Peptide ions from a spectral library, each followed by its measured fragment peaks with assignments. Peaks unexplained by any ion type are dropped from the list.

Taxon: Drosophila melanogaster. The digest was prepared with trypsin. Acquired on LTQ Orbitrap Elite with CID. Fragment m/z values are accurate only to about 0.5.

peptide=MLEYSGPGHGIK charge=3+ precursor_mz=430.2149
- 217.21,252 = a2
- 245.31,90 = b2
- 304.94,121 = y6^2
- 317.39,35 = y3
- 333.55,100 = y7^2
- 374.44,20 = b3
- 376.88,102 = y8^2
- 454.42,44 = y4
- 458.45,162 = y9^2
- 513.94,999 = y10-H2O^2
- 522.71,447 = y10^2
- 570.53,55 = y11-H2O^2
- 579.52,745 = y11^2
- 608.55,71 = y6
- 609.46,14 = y6 13C
- 665.47,40 = y7
- 666.54,15 = y7 13C
- 752.56,56 = y8
- 753.64,31 = y8 13C
P(correct): 99%